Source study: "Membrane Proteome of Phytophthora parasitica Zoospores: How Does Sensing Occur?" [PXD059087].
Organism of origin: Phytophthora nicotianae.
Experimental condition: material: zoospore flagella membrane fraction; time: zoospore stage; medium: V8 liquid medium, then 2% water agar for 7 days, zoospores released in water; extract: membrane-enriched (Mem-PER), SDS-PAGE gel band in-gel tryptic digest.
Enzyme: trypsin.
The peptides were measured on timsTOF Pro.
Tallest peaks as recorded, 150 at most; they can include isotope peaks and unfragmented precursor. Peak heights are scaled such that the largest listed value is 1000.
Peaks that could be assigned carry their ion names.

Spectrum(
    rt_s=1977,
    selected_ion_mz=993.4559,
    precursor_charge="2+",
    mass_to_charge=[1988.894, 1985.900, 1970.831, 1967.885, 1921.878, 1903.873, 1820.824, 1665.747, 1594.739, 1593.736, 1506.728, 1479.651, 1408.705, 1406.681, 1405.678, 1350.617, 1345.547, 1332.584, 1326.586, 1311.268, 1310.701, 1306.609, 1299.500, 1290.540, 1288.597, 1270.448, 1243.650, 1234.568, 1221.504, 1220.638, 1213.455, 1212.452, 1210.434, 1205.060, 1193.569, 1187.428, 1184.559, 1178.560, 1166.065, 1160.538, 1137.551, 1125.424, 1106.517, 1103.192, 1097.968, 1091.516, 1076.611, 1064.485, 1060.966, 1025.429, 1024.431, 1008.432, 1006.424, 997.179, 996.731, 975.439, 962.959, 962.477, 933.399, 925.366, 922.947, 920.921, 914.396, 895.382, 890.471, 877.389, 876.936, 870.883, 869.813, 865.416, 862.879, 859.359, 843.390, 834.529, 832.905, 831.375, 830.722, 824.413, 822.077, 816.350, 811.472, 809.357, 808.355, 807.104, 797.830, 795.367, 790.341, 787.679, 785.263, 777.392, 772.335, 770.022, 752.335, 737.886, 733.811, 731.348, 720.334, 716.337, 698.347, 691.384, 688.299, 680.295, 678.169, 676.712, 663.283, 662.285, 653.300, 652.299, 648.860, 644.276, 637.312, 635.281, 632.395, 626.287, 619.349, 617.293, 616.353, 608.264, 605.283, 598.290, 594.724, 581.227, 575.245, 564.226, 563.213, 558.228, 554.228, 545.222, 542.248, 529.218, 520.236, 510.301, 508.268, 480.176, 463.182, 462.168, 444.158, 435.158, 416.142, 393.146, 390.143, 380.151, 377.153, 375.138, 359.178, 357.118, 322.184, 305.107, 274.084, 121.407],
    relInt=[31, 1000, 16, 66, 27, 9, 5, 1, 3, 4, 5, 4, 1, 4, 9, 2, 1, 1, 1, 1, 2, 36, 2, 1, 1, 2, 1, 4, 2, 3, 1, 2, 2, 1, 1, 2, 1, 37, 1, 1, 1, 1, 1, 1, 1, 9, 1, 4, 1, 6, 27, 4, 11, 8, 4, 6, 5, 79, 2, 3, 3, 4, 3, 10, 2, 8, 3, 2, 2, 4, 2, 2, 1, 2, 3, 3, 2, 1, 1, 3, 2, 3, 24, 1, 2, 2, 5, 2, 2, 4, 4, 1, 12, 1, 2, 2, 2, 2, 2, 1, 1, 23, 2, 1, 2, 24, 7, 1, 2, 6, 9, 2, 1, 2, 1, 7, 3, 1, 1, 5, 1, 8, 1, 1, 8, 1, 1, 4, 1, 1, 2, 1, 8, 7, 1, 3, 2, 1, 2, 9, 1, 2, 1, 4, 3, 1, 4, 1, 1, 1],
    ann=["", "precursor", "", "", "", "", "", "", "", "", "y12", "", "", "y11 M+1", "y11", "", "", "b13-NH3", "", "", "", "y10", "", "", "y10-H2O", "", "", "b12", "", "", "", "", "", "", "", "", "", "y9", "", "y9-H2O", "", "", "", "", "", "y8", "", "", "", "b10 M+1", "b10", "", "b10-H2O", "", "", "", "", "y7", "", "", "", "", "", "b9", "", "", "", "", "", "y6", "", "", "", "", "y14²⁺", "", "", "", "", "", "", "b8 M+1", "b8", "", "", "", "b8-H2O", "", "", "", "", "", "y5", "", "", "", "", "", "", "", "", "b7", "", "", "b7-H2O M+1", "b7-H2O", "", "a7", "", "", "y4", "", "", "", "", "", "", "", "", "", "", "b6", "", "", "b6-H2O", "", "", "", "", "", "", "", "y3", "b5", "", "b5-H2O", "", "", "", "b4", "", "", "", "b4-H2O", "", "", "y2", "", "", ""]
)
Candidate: M(ox)SSASTVQSEPIDEWFR
Chance of being right: 90%
PTMs: oxidation on M1
Chemical formula: C85H128N22O31S
Calculated mass: 1984.8837 Da
Bonds covered: 13 of 16
Precursor neutral mass: 1984.897 Da
Order not fixed by the main ion series: M1-S3, F16-R17